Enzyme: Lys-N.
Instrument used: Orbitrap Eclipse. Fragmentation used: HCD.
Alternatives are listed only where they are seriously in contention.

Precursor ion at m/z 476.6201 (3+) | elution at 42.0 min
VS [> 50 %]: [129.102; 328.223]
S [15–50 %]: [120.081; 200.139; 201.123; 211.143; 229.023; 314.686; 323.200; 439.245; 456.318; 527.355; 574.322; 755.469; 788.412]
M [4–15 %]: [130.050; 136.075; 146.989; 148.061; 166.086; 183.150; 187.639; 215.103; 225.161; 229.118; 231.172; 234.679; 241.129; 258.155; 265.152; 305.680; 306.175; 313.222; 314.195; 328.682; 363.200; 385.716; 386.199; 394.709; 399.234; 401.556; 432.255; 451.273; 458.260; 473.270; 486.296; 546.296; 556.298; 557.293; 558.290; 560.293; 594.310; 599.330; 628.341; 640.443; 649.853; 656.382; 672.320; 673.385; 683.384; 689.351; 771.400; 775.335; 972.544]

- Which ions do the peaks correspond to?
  {"129.102": "b2^2", "183.150": "internal-PL-CO", "200.139": "internal-AK", "201.123": "internal-EV-CO", "211.143": "internal-PL", "215.103": "internal-VD", "229.118": "internal-EV", "231.172": "y2", "313.222": "internal-LAK", "328.223": "y3", "328.682": "b6-NH3^2", "386.199": "b7-NH3^2", "394.709": "b7^2", "456.318": "y4", "527.355": "y5", "556.298": "b5-H2O", "557.293": "b5-NH3", "574.322": "b5", "640.443": "y6", "673.385": "b6", "755.469": "y7", "771.400": "b7-NH3", "788.412": "b7", "972.544": "b9"}

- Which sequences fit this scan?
  1. KKTSEVDLAKPLV, probability 99%

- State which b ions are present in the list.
  b2, b5, b6, b7 and b9.

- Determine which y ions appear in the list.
  y2, y3, y4, y5, y6 and y7.

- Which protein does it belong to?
  Programmed cell death 6-interacting protein (PDCD6IP, Q8WUM4), residues 10 to 22.

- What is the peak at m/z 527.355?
  The ion y5 gives the peak at m/z 527.355; it corresponds to the last 5 residues (AKPLV), charge 1+.